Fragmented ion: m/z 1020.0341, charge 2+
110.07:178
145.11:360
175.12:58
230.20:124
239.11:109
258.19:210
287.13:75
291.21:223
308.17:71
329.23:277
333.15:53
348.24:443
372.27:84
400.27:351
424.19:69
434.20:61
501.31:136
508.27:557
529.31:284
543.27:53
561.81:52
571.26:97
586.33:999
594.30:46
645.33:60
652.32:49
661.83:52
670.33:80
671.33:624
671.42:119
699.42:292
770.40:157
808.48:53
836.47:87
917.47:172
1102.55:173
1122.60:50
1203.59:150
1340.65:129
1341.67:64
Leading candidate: (itraq4)-IAAEGIHTGQFVYC(cam)GK(itraq4) (firm, 99%)
Modifications: an iTRAQ 4-plex tag on the N-terminus, carbamidomethylation on C14 and an iTRAQ 4-plex tag on K16; Chemical formula: C86[13C]6H143N23[15N]2O25S; Theoretical neutral mass: 2038.0550 Da; Specificity: one end was not made by the enzyme
Annotated peaks: imm H 110.07, cleaved tag 145.11, a1 230.20, internal-HT 239.11, b1 258.19, internal-TGQ 287.13, y1 291.21, internal-GIH 308.17, b2 329.23, internal-GQF 333.15, y2 348.24, a3 372.27, b3 400.27, internal-HTGQ 424.19, internal-TGQF 434.20, a4 501.31, y3 508.27, b4 529.31, y8-17(2+) 543.27, b10(2+) 561.81, b5 586.33, y10-18(2+) 661.83, y4 671.33, a6 671.42, b6 699.42, y5 770.40, a7 808.48, b7 836.47, y6 917.47, y8 1102.55, b10 1122.60, y9 1203.59, y10 1340.65

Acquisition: Taxonomy: Mus musculus. Conditions of this sample: material: sperm; itraq mix: Cmtm4 knockout and wild type. Protease used: trypsin. Spectra from Q Exactive.